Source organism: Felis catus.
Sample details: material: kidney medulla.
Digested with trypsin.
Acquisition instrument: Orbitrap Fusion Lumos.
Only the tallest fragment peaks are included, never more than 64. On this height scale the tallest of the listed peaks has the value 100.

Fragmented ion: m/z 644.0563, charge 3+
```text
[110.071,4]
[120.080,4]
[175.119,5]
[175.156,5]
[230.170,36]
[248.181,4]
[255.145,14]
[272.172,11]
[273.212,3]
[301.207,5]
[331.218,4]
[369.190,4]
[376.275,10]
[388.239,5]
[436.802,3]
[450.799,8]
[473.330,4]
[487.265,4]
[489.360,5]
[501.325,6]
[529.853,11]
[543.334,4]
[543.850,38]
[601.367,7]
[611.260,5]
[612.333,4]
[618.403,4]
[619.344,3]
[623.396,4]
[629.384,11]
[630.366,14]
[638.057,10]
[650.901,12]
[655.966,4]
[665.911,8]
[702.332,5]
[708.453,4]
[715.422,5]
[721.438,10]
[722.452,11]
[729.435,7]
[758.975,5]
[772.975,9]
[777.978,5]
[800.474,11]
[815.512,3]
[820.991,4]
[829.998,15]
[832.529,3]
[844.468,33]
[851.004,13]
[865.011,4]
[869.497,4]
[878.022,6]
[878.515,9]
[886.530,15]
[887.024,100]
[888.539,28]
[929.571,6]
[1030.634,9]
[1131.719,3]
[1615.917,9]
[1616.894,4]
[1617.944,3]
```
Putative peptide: (tmt)-TGLEVK(tmt)PFITNPR 0.99
Mods: a TMT 6/10/11-plex tag on the N-terminus and a TMT 6/10/11-plex tag on K6
Elemental formula: C83[13C]8H150N20[15N]2O23
Calculated monoisotopic mass: 1929.1453 Da
Cleavages seen: 11 of 12
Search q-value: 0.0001
Species: Felis catus
Order not shown by the fragments: P7-F8
Matched peaks:
ion	m/z
y1	175.119
y2	272.172
y4	487.265
y7	844.468
y8(2+)	601.367
y9(2+)	650.901
y10(2+)	715.422
y12(2+)	800.474
b1	331.218
b2	388.239
b3	501.325
b4	630.366
b5	729.435
b6(2+)	543.850
b8(2+)	665.911
b9(2+)	722.452
b10(2+)	772.975
b11(2+)	829.998
y2-NH3	255.145
y3-NH3	369.190
b11-H2O(2+)	820.991
a3	473.330
prec-H2O(3+)	638.057
immonium F	120.080
whole tag	230.170